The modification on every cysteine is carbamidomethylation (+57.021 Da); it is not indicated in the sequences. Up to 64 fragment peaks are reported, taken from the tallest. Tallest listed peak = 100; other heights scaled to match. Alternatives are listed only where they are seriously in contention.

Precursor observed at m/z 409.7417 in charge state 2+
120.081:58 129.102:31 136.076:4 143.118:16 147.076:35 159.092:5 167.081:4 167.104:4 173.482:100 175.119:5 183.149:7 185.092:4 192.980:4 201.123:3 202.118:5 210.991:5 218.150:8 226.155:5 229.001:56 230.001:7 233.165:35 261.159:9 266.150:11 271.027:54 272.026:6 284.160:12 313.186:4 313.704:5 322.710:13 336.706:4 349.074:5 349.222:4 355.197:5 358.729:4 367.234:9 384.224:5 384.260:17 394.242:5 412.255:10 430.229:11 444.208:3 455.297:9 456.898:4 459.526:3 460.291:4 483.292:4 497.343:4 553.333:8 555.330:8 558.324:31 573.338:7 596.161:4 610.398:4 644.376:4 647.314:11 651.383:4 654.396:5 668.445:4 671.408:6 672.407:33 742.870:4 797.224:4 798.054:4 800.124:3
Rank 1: FLKPSVAG
Certainty: firm
Modified residues: none | Error: -1.1 ppm | Share of listed intensity explained: 37% | Backbone bonds with an ion: 5 of 7 | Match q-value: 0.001 | Precursor neutral mass: 817.469 Da
Marked peaks:
120.081	F immonium
147.076	y2
233.165	a2
261.159	b2
266.150	int. PSV-H2O
284.160	int. PSV
313.186	int. KPS
336.706	b6++
355.197	int. PSVA
412.255	int. KPSV
430.229	y5
555.330	b5-H2O
558.324	y6
573.338	b5
654.396	b6-H2O
671.408	y7
672.407	b6

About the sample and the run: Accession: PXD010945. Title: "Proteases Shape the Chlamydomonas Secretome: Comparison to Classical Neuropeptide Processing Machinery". organism=Chlamydomonas reinhardtii. Conditions of this sample: material: soluble secretome of mating gametes; extract: SDS-PAGE gel slice, tryptic digest. Digest: trypsin. The instrument in this experiment was Orbitrap Fusion; ions were fragmented by HCD.